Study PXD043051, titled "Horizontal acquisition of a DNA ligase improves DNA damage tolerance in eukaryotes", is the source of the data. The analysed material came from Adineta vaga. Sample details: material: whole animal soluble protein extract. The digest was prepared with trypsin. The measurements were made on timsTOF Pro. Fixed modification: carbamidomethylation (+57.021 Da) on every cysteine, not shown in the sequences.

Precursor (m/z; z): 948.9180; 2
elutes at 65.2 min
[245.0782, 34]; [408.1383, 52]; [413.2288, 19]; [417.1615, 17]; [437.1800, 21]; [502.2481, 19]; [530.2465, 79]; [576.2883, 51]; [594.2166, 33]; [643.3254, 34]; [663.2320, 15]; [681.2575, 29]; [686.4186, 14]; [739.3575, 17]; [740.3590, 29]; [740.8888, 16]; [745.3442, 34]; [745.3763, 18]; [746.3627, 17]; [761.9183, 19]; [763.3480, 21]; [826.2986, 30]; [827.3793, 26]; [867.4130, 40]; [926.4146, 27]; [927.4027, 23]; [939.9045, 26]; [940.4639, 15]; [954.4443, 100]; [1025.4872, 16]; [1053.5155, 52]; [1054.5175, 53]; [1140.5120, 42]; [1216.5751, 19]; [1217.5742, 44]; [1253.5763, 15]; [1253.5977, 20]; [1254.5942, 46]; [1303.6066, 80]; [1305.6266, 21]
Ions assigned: {"413.2288": "y3 +HTR", "576.2883": "y4 +Y", "739.3575": "y5 +Y", "867.4130": "y6 +Q", "954.4443": "y7 +S", "1053.5155": "y8 +V", "1216.5751": "y9 +Y", "1303.6066": "y10 +S", "745.3442": "y11^2 +W", "245.0782": "b2 +DE", "408.1383": "b3 +Y", "594.2166": "b4 +W", "681.2575": "b5 +S", "663.2320": "b5-H2O", "826.2986": "b6-H2O", "939.9045": "p-H2O^2", "437.1800": "internal YWS", "1054.5175": "y8+i"}
Peptide matches:
#1 DEYWSYVSQYYHTR, 99%
Formula: C88H113N21O27 | Precursor mass error: +5.3 ppm | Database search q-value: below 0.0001 | Measured neutral mass: 1895.821 Da | Order taken from the database: D1-E2, H12-R14